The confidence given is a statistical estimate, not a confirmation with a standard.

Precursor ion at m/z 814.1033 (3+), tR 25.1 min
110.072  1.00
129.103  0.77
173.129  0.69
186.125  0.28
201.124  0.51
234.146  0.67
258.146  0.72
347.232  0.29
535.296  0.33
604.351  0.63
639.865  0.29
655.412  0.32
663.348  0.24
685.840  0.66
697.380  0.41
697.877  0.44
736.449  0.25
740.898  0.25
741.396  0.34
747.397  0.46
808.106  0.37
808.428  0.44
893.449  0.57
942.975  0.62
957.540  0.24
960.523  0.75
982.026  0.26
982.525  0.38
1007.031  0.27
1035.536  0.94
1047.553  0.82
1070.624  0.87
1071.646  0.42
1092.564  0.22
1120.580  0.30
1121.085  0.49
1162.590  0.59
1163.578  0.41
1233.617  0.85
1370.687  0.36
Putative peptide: SLGLGKVGSSAIHADSPSIQGMISK (prob. 99%)
Elemental formula: C104H178N30O35S; Mass error: +3.6 ppm; Matched intensity: 93%; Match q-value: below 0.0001; Observed mass: 2439.288 Da
Annotation: 234.146 [y2], 347.232 [y3], 535.296 [y5], 663.348 [y6], 960.523 [y9], 1047.553 [y10], 1162.590 [y11], 1233.617 [y12], 1370.687 [y13], 685.840 [y13²⁺], 893.449 [y18²⁺], 942.975 [y19²⁺], 1007.031 [y20²⁺], 1035.536 [y21²⁺], 1120.580 [y23²⁺], 747.397 [y23³⁺], 201.124 [b2], 258.146 [b3], 655.412 [b7], 957.540 [b11], 1070.624 [b12], 604.351 [b13²⁺], 639.865 [b14²⁺], 697.380 [b15²⁺], 740.898 [b16²⁺], 982.026 [b21²⁺], 129.103 [y1-H2O], 173.129 [a2], 808.106 [precursor-H2O³⁺], 808.428 [precursor-NH3³⁺], 186.125 [int. GK], 110.072 [immonium H], 697.877 [b15²⁺ M+1], 741.396 [b16²⁺ M+1], 982.525 [b21²⁺ M+1], 1121.085 [y23²⁺ M+1]

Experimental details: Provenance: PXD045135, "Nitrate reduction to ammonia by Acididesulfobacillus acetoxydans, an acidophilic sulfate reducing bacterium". Source species: Acididesulfobacillus acetoxydans. Sample details: strain: DSM 29876; material: cells; medium: anoxic basal medium with glycerol and yeast extract; time: mid-exponential phase; treatment: sulfate as electron acceptor (20 mM sulfate). Cleaved with trypsin. Data were collected with HCD fragmentation on Orbitrap Exploris 480.